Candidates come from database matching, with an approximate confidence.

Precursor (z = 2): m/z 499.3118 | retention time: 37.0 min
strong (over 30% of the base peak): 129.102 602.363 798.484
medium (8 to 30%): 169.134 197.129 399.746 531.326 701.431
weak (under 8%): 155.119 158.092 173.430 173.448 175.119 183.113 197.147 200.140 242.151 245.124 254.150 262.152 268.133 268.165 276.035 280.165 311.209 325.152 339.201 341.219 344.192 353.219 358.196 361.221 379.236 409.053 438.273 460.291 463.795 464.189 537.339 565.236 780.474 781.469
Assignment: AKPVAAVVSR (prob. 99%)
PTMs: none; Formula: C44H80N14O12; Calculated mass: 996.6080 Da; Intensity explained: 80%; Bonds covered: 9 of 9; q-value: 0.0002; Protein: Serine/threonine-protein kinase Nek4 (Nek4, Q9Z1J2); Neutral mass: 996.609 Da
Fragment matches: 158.092: y1-NH3, 169.134: int. PV-CO, 175.119: y1, 183.113: b2-NH3, 197.129: int. PV, 200.140: b2, 242.151: int. VAA, 245.124: y2-NH3, 262.152: y2, 268.165: int. PVA, 280.165: b3-NH3, 339.201: int. PVAA, 341.219: int. VAAV, 344.192: y3-NH3, 361.221: y3, 379.236: b4-NH3, 399.746: y8²⁺, 438.273: int. PVAAV, 460.291: y4, 463.795: y9²⁺, 531.326: y5, 537.339: int. PVAAVV, 602.363: y6, 701.431: y7, 780.474: y8-H2O, 798.484: y8

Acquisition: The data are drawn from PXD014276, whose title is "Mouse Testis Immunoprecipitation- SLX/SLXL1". The sample was sourced from Mus musculus. Protein digestion was performed with trypsin. Fragmentation mode: HCD.